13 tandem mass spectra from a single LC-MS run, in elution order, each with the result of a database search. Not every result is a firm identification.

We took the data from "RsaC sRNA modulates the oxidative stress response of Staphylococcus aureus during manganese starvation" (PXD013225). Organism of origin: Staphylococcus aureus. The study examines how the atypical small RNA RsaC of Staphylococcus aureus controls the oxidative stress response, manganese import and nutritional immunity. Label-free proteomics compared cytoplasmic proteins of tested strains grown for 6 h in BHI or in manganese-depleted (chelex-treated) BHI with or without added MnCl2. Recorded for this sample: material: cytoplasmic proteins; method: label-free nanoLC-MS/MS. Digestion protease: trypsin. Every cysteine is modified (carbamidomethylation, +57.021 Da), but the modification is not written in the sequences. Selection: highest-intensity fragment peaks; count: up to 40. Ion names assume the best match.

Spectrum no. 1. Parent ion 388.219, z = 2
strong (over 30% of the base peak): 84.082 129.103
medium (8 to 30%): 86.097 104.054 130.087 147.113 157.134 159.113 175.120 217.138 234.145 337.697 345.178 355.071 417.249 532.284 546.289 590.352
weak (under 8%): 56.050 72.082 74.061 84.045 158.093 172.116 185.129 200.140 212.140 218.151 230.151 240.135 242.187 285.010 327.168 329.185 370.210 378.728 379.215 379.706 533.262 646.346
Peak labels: no ion series assigned
Candidate: not identified

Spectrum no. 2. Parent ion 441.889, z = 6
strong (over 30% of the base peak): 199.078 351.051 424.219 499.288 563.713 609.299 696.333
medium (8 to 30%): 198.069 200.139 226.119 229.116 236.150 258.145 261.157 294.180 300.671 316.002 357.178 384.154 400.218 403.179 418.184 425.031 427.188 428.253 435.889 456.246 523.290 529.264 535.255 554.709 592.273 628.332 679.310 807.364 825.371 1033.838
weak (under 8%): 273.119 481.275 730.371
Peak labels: no ion series assigned
Candidate: not identified

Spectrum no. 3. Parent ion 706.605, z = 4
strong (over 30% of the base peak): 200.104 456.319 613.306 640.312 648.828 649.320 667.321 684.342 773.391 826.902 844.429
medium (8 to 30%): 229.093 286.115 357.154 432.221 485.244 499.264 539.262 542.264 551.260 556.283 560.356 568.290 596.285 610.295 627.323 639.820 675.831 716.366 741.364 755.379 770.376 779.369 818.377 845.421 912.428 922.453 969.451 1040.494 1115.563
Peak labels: no ion series assigned
Candidate: no peptide assigned

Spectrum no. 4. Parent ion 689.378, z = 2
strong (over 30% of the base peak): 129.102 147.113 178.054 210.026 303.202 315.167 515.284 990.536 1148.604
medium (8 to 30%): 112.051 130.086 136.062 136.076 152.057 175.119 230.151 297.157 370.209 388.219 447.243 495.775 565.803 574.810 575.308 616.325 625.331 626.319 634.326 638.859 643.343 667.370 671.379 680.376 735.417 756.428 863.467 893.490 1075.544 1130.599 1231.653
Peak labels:
  129.102 y1-H2O
  130.086 y1-NH3
  136.076 Imm-Y
  147.113 y1
  230.151 b2
  315.167 b6-NH3²⁺
  565.803 y10-H2O²⁺
  574.810 y10²⁺
  575.308 y10²⁺ M+1
  616.325 b11²⁺
  625.331 y11²⁺
  680.376 prec-H2O²⁺
  1130.599 y10-H2O
  1148.604 y10
  1231.653 b11
Candidate: KTGYPVDNLRSK [0.45]; alternatively anything else [0.55]

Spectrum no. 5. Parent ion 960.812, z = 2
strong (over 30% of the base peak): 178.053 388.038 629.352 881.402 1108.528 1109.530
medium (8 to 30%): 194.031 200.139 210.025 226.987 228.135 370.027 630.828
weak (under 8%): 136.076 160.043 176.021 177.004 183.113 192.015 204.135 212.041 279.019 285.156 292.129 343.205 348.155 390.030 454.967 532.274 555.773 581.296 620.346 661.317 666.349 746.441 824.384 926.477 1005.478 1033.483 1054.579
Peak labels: no ion series assigned
Candidate: no confident match

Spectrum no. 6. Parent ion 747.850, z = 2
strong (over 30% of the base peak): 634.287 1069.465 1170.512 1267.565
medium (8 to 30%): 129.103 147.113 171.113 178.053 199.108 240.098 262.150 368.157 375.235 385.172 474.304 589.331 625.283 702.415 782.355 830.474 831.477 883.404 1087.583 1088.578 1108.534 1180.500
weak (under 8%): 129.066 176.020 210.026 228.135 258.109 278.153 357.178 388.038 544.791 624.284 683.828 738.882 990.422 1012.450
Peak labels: no ion series assigned
Candidate: no confident match

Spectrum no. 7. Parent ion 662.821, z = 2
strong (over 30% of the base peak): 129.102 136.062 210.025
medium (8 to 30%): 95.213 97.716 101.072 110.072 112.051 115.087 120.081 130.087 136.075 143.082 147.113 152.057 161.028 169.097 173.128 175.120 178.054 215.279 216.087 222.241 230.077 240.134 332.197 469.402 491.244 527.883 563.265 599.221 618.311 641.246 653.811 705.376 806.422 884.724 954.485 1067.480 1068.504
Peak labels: no ion series assigned
Candidate: unassigned

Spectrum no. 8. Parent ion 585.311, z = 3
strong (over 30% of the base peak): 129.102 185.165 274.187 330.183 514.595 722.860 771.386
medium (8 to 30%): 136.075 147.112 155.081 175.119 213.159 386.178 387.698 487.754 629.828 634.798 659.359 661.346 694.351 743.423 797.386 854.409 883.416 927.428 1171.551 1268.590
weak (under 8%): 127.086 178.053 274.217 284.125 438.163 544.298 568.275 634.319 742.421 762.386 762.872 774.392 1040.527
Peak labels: no ion series assigned
Candidate: none found

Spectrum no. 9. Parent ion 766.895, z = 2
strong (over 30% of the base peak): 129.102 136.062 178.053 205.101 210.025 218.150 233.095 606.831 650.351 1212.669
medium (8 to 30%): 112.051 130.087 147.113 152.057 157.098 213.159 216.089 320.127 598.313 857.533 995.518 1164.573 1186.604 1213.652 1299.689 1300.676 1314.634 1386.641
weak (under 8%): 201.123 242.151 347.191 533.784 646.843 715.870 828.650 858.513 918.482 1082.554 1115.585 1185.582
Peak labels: no ion series assigned
Candidate: no confident match

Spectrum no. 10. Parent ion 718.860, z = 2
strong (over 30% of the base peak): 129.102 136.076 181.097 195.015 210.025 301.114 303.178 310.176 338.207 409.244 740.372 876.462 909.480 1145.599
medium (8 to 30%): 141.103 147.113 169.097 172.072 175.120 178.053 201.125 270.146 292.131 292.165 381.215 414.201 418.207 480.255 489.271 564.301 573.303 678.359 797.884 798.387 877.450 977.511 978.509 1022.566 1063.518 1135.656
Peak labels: no ion series assigned
Candidate: unidentified

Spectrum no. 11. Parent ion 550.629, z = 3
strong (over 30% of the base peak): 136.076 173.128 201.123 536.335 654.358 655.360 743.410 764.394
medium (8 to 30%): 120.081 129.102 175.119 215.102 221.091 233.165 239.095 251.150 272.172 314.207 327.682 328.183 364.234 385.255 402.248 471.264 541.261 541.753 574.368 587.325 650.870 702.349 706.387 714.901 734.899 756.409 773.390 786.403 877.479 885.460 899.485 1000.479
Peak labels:
  136.076 Imm-Y
  175.119 y1
  221.091 b2
  314.207 internal VIT
  536.335 y9²⁺
  574.368 y5
  650.870 y11²⁺
  706.387 y12-NH3²⁺
  714.901 y12²⁺
  734.899 y13-NH3²⁺
  743.410 y13²⁺
Candidate: YGQNDERVITGLKR as its M+1 isotope [0.85]; alternatively anything else [0.15]
Cleavages seen: 6 of 13

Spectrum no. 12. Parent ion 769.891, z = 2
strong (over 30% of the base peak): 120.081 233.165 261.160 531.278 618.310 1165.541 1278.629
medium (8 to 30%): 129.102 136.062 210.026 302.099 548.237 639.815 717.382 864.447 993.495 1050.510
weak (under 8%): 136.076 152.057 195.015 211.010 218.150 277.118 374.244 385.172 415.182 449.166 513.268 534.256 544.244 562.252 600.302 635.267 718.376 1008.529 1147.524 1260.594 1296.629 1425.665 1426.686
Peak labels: no ion series assigned
Candidate: unknown

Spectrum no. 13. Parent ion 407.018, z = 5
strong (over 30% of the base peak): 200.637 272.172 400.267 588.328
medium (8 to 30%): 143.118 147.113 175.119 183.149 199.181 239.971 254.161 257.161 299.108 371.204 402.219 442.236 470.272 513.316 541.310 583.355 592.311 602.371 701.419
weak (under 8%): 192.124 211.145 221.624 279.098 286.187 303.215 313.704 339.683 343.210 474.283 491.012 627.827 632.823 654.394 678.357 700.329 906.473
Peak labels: no ion series assigned
Candidate: no confident match